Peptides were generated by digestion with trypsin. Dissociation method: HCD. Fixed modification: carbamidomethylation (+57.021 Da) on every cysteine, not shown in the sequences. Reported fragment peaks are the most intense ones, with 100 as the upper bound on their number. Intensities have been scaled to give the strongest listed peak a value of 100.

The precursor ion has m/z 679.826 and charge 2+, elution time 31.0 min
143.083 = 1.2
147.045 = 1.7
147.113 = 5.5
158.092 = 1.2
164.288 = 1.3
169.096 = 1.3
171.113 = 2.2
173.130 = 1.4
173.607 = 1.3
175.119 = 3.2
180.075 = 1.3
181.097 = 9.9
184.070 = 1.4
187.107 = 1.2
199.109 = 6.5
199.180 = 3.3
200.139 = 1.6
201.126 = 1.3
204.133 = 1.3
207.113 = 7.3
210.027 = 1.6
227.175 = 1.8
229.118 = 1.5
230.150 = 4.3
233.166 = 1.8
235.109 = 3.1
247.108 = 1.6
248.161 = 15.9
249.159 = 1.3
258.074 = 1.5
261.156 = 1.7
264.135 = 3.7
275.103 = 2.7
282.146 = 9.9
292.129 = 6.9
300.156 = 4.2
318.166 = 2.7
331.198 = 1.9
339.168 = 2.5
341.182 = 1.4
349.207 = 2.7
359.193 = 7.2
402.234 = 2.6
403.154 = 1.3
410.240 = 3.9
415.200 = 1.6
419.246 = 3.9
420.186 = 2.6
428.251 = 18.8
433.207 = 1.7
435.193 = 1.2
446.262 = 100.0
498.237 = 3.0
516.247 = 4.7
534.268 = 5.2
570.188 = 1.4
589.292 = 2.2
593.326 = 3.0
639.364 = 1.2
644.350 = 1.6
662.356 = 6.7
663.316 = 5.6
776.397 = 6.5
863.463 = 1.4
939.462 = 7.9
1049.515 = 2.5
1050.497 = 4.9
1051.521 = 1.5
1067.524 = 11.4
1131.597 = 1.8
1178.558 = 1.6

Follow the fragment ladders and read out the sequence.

The precursor's neutral mass is 1357.637 Da, given m/z 679.826 and charge 2+.

y ions: C-terminus first, starting mass water plus a proton (19.018):
y1 175.119: +156.101 = R
y3 419.246: +244.127 = a gap (could be F + P, or L/I + M, in either order)
y4 534.268: +115.022 = D
y5 663.316: +129.048 = E
y6 776.397: +113.081 = L/I
y7 939.462: +163.065 = Y
y8 1067.524: +128.062 = Q
Delta mass, final y ion to intact peptide (MH+): 291.12 = a gap (could be Q + Y, in either order)

b series read N-terminus first; origin at a proton (1.007):
b2 292.129: +291.122 = a gap (could be Q + Y, in either order)
b3 420.186: +128.057 = Q

These steps get as far as <gap 291.122>QYLED<gap 244.127>R, leaving the gaps open. I and L are not distinguished.

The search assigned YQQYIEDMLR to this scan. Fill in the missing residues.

291.122 = YQ (calculated 291.122)
244.127 = ML (calculated 244.125)
Whole peptide: calculated 1357.634 Da, measured 1357.637.

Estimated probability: 0.99
Ions assigned:
175.119 → y1
419.246 → y3
534.268 → y4
663.316 → y5
776.397 → y6
939.462 → y7
1067.524 → y8
292.129 → b2
420.186 → b3
158.092 → y1-17
1049.515 → y8-18
1050.497 → y8-17
1178.558 → y9-17
589.292 → y9-18^2
275.103 → b2-17
403.154 → b3-17
264.135 → a2